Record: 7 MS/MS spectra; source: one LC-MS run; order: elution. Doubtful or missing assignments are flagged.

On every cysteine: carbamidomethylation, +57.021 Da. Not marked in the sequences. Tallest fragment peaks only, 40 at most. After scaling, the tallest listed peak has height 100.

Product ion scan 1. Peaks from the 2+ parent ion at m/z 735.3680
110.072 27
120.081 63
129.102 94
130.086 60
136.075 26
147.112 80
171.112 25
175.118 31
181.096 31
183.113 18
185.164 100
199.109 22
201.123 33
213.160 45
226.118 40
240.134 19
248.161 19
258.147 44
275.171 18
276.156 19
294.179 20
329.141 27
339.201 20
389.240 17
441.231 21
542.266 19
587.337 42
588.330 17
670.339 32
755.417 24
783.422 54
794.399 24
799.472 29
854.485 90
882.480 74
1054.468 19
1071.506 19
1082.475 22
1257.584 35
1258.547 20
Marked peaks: 147.112 y1 | 275.171 y3 | 794.399 y8 | 1071.506 y10 | 213.160 b2 | 1082.475 b10 | 129.102 y1-H2O | 130.086 y1-NH3 | 201.123 y2-NH3 | 258.147 y3-NH3 | 185.164 a2 | 136.075 Y immonium
Match: LVADNYASPELGAK with a sodium ion in place of a proton (+21.982 Da); the site is not settled
Confidence in the match: uncertain

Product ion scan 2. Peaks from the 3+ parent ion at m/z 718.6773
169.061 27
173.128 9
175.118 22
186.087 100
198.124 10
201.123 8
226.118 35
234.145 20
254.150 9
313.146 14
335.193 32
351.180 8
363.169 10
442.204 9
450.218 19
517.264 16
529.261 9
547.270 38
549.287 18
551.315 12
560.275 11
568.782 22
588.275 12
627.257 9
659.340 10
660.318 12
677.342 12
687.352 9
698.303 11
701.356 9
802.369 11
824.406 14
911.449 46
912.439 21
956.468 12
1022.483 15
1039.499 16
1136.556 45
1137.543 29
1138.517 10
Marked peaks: 234.145 y2 | 335.193 y3 | 450.218 y4 | 547.270 y5 | 627.257 b11(2+) | 698.303 b13(2+) | 529.261 y5-H2O | 363.169 b7-H2O(2+)
Match: M[Oxidation]PSKPGED[Dehydrated]FEHAALVPDTSK
Confidence in the match: outside chance
Other contenders: M[Oxidation]PSKPGE[Dehydrated]DFEHAALVPDTSK, outside chance; M[Oxidation]PS[Dehydrated]KPGEDFEHAALVPDTSK, outside chance; M[Oxidation]PSKPGEDFE[Dehydrated]HAALVPDTSK, outside chance
The fragments leave the site open.

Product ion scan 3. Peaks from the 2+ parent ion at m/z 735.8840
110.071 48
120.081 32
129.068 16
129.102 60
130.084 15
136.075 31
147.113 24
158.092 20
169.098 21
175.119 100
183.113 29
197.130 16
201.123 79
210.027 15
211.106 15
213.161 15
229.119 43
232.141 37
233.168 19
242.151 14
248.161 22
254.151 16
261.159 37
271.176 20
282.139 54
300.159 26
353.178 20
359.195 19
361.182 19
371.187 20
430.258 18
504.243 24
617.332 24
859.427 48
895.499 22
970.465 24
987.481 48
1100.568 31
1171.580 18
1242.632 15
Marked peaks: 175.119 y1 | 232.141 y2 | 361.182 y3 | 504.243 y4 | 617.332 y5 | 859.427 y7 | 987.481 y8 | 1100.568 y9 | 1242.632 y11 | 229.119 b2 | 300.159 b3 | 371.187 b4 | 158.092 y1-NH3 | 970.465 y8-NH3 | 211.106 b2-H2O | 282.139 b3-H2O | 353.178 b4-H2O | 201.123 a2 | 242.151 int. LQ
Match: EVAALQNQLE[Methyl]EGR
Confidence in the match: probable

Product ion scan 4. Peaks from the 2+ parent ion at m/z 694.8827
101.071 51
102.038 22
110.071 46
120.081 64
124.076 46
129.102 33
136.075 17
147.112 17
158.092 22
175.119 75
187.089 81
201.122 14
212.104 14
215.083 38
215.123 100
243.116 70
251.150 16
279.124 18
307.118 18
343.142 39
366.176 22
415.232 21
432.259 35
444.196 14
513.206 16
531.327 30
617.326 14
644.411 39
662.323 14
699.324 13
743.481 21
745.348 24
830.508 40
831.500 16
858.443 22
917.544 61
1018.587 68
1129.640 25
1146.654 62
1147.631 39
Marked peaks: no ion series assigned
Match: not identified

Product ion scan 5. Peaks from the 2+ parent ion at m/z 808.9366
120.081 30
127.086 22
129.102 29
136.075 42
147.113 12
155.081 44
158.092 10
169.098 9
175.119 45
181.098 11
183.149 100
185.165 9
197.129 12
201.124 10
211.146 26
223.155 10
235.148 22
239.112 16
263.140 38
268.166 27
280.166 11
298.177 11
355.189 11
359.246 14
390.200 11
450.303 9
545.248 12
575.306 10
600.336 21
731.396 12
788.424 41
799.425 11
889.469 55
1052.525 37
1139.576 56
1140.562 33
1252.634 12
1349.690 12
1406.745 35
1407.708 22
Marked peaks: 175.119 y1 | 359.246 y3 | 575.306 y5 | 731.396 y7 | 788.424 y8 | 889.469 y9 | 1052.525 y10 | 1139.576 y11 | 1252.634 y12 | 1349.690 y13 | 1406.745 y14 | 211.146 b2 | 268.166 b3 | 158.092 y1-NH3 | 183.149 a2 | 127.086 int. GP-CO | 155.081 int. GP | 201.124 int. LS | 280.166 int. PLS-H2O | 298.177 int. PLS | 136.075 Y immonium
Match: PIGPLSYTGGVSELAR
Confidence in the match: secure

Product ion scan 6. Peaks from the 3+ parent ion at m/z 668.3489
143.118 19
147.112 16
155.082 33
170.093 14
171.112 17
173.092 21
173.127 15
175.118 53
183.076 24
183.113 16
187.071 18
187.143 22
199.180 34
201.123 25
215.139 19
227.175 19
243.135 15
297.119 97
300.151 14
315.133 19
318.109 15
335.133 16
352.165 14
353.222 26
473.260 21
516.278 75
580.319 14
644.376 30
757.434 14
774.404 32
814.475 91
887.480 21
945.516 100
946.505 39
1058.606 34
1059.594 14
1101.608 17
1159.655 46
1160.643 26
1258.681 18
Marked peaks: 175.118 y1 | 516.278 y4 | 644.376 y5 | 814.475 y7 | 945.516 y8 | 473.260 y8(2+) | 1058.606 y9 | 1159.655 y10 | 580.319 y10(2+) | 315.133 b3 | 183.076 b2-H2O | 297.119 b3-H2O | 173.092 a2 | 143.118 int. GI-CO | 171.112 int. GI | 173.127 int. VT-CO | 183.113 int. VT-H2O | 187.071 int. EG | 187.143 int. TI-CO | 201.123 int. VT | 215.139 int. TI | 318.109 int. MEG
Match: EANMEGIVTIMGLKPE[Methyl]TR
Confidence in the match: uncertain

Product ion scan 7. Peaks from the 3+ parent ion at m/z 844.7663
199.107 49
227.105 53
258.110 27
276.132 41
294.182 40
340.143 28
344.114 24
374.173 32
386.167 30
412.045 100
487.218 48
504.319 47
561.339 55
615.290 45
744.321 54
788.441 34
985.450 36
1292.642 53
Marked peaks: 294.182 y2 | 504.319 y4 | 561.339 y5 | 487.218 b4-NH3 | 744.321 b6-NH3 | 985.450 b8-NH3 | 374.173 int. PEF | 386.167 int. QEQ
Match: QDIFQEQLAAIPEFMN[Ammonia-loss]LGPLFK
Confidence in the match: outside chance
Other contenders: QDIFQEQ[Ammonia-loss]LAAIPEFMNLGPLFK, outside chance; QDIFQ[Ammonia-loss]EQLAAIPEFMNLGPLFK, outside chance; Q[Ammonia-loss]DIFQEQLAAIPEFMNLGPLFK, outside chance
The fragments leave the site open.

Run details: Organism(s): Mus musculus. The study asks how diabetes changes the retinal proteome and O-glycoproteome in mice. Retinas from streptozotocin-induced diabetic and vehicle-treated control mice were taken 12 weeks after injection and analysed by global GeLC-MS/MS proteomics, with a separate O-glycan enriched workflow. The sample: strain: C57BL/6J; material: retina; extract: global proteome (no glycan enrichment). Protease: trypsin. Instrument = LTQ Orbitrap Velos; fragmentation = HCD.